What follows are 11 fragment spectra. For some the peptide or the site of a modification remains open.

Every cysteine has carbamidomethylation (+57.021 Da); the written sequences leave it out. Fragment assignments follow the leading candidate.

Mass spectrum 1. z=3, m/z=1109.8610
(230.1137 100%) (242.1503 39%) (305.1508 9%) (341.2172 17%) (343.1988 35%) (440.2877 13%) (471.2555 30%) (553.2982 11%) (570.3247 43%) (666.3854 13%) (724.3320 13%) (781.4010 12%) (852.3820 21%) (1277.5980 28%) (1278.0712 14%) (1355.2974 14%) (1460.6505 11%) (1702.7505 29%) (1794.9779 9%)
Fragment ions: no assignments
Top candidate: no reliable match

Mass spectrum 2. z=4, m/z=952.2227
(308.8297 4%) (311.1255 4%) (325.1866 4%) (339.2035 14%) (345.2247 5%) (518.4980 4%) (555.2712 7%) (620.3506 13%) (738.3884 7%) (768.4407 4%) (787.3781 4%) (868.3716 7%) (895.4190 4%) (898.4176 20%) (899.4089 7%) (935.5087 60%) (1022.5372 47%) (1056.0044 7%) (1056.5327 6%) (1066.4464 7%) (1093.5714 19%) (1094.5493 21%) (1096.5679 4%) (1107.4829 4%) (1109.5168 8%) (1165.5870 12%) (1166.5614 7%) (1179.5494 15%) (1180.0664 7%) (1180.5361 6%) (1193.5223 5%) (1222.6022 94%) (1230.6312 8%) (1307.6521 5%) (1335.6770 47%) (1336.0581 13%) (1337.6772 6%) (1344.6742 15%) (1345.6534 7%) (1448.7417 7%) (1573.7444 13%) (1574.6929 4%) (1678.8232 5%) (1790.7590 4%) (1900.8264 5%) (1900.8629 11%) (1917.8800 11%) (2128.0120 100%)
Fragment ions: y3 +GLR = 345.22, y5 +FQ = 620.35, y8 +PAF = 935.51, y9 +S = 1022.54, y10 +A = 1093.57, y11 +H = 1230.63, y12 +N = 1344.67, y15 +GGD = 1573.74, y15++ = 787.38, y17++ +SE = 895.42, y18 +Q = 1917.88, y20 +PI = 2128.01, y22++ +TE = 1179.55, b6 = 738.39, b7 +C = 898.42, b9 +PV = 1094.55, b10 +A = 1165.59, b11 +G = 1222.60, b12 +L = 1335.68, y18-NH3 = 1900.86, y20-NH3++ = 1056.00, internal-PVAG = 325.19, internal-PIQ = 339.20, internal-PIQSE = 555.27
Top candidate: LITSWHCPVAGLITEPIQSEGGDNHASPAFFQGLR
Reliability: very strong, 99%

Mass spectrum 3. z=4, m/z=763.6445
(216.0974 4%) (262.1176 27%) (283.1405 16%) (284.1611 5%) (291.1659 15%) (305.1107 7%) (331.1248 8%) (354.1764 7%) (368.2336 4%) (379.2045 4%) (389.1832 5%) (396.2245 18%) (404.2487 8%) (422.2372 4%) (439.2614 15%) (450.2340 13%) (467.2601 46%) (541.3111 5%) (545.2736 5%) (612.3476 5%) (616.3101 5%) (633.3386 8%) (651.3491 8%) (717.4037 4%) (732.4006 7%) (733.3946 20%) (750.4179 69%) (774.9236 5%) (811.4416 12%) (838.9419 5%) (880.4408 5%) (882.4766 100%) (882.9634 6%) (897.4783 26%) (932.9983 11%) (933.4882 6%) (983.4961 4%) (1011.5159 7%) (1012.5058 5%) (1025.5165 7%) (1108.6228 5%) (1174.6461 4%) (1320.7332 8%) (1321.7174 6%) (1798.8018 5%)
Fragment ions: no assignments
Top candidate: unassigned

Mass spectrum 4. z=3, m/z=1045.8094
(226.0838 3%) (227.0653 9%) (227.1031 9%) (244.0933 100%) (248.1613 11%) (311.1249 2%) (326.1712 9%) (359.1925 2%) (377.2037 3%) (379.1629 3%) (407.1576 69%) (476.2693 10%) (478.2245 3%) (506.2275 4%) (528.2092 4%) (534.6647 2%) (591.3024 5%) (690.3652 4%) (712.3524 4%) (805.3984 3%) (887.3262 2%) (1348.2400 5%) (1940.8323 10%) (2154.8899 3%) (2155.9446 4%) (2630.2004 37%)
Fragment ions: no assignments
Top candidate: unidentified

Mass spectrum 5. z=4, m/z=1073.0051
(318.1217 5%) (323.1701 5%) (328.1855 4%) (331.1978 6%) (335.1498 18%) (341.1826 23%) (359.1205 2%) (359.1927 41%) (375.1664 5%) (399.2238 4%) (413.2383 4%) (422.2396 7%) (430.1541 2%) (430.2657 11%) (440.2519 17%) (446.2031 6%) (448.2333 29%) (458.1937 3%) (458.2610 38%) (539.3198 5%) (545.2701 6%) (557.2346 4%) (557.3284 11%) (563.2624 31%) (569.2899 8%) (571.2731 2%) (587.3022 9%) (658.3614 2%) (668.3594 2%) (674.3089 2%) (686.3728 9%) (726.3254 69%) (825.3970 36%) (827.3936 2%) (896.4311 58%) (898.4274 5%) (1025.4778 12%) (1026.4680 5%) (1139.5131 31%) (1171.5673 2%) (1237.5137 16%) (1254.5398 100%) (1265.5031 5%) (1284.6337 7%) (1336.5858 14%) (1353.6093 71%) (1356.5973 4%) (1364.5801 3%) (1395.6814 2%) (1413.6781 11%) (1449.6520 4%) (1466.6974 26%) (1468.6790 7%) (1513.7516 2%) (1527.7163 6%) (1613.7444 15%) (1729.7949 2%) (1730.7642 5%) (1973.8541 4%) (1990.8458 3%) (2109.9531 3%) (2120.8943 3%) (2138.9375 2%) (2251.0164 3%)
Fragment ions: y2 +CR = 335.15, y3 +I = 448.23, y4 +D = 563.26, y5 +Y = 726.33, y6 +V = 825.40, y7 +A = 896.43, y8 +E = 1025.48, y9 +N = 1139.51, y10 +D = 1254.54, y11 +V = 1353.61, y12 +L = 1466.70, b4 = 359.19, b5 +V = 458.26, b6 +V = 557.33, b7 +E = 686.37, y2-NH3 = 318.12, y10-NH3 = 1237.51, y11-NH3 = 1336.59, b4-H2O = 341.18, b5-H2O = 440.25, b6-H2O = 539.32, b7-H2O = 668.36, a4 = 331.20, a5 = 430.27, internal-VVE = 328.19, internal-DNE = 359.12, internal-PYN = 375.17, internal-AVVE = 399.22, internal-DNEA = 430.15, internal-PYNA = 446.20, internal-PYNAV = 545.27
Top candidate: VSTAVVEPYNAVLSTHSTIENSDCTFLVDNEAVYDICR
Reliability: strong, 90%

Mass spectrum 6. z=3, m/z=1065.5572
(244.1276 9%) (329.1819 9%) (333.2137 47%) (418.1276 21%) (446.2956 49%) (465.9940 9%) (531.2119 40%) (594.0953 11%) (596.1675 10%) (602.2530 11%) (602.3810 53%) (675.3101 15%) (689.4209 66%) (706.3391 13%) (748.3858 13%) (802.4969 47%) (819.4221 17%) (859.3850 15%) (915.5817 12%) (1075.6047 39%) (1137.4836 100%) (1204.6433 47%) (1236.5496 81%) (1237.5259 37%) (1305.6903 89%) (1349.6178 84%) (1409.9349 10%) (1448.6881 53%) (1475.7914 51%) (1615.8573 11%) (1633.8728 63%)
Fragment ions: y3 +SVK = 333.21, y4 +L = 446.30, y6 +GV = 602.38, y7 +S = 689.42, y8 +L = 802.50, y9 +I = 915.58, y10 +C = 1075.60, y11 +E = 1204.64, y12 +T = 1305.69, y14 +GL = 1475.79, y16 +GT = 1633.87, b3 +[+42.0106]-MDE = 418.13, b4 +I = 531.21, b5 +A = 602.25, b7 +KE = 859.39, b9 +YD = 1137.48, b10 +V = 1236.55, b11 +I = 1349.62, b11++ = 675.31, b12 +V = 1448.69, y16-H2O = 1615.86, internal-SGV = 244.13, internal-AKE = 329.18
Top candidate: [+42.0106]-MDEIAKEYDVIVLGTGLTECILSGVLSVK
Reliability: very strong, 99%

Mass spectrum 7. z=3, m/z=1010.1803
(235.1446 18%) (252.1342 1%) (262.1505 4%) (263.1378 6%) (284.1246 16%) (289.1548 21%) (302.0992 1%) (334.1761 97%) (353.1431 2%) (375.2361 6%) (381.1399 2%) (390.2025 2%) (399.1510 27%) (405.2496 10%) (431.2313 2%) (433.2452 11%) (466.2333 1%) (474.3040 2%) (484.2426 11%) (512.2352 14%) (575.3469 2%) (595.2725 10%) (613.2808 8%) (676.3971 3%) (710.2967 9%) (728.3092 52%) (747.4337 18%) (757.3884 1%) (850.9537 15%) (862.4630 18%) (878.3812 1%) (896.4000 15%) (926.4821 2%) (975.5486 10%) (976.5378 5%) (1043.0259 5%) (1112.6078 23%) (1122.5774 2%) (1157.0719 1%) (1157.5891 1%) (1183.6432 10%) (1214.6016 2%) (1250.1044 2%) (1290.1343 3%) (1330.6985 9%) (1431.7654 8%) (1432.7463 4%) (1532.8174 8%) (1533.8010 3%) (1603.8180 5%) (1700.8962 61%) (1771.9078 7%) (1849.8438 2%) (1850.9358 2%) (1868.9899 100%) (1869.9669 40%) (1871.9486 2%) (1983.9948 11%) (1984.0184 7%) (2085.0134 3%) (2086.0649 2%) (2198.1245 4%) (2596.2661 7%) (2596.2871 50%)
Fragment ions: no assignments
Top candidate: not identified

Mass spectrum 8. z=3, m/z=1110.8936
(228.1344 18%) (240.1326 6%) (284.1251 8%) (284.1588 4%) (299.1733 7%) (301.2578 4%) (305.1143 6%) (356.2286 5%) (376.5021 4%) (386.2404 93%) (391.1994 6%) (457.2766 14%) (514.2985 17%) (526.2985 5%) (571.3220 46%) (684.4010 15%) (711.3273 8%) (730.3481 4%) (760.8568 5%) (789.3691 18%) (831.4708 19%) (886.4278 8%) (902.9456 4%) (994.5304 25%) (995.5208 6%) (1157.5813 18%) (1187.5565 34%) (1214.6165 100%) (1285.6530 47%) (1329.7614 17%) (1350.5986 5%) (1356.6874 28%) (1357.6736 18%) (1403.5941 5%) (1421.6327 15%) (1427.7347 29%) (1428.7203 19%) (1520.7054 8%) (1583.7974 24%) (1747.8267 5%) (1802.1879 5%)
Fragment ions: no assignments
Top candidate: no peptide assigned

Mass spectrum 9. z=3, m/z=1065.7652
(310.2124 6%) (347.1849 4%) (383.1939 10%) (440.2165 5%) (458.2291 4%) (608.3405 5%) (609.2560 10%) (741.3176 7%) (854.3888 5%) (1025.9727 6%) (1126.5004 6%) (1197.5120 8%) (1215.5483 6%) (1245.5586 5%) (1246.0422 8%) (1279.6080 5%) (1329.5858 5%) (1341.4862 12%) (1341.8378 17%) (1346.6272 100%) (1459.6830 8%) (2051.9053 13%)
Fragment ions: no assignments
Top candidate: unassigned

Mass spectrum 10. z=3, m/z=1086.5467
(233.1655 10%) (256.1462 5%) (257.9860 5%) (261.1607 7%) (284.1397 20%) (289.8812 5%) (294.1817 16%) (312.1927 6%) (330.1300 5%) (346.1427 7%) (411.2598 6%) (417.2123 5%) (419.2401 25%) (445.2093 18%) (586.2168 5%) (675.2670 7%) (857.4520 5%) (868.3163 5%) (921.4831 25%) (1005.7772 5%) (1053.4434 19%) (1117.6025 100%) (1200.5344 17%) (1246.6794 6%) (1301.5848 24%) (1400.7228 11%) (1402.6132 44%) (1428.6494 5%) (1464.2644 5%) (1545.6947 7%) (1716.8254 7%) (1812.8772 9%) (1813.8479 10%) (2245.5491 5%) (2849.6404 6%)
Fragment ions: no assignments
Top candidate: no peptide assigned

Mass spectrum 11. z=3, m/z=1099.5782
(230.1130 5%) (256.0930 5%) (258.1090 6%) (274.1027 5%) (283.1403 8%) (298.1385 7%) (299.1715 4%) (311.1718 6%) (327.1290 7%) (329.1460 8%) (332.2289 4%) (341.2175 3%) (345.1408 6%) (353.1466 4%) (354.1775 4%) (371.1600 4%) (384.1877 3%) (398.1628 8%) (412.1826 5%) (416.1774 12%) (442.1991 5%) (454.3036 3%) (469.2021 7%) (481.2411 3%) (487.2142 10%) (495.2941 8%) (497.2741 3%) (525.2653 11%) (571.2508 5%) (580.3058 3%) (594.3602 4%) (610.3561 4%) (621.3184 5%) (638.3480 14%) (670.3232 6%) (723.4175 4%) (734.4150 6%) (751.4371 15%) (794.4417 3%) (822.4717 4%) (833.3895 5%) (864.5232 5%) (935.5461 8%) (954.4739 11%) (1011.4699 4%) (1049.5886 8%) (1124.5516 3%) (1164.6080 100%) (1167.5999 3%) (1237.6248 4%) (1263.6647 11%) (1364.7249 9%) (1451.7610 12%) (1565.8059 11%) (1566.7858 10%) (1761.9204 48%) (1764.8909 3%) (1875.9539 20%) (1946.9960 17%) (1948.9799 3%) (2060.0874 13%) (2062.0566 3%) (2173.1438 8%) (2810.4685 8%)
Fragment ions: no assignments
Top candidate: unidentified

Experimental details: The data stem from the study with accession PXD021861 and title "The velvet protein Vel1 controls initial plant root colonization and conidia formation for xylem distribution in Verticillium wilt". organism=Verticillium dahliae JR2. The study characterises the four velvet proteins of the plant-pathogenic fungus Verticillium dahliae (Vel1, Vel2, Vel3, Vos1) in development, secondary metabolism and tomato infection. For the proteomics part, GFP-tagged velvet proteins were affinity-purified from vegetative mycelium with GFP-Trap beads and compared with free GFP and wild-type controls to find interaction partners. Digested with trypsin. Spectra were acquired on Q Exactive HF. Charge deconvolution was applied to those fragments whose charge was readable.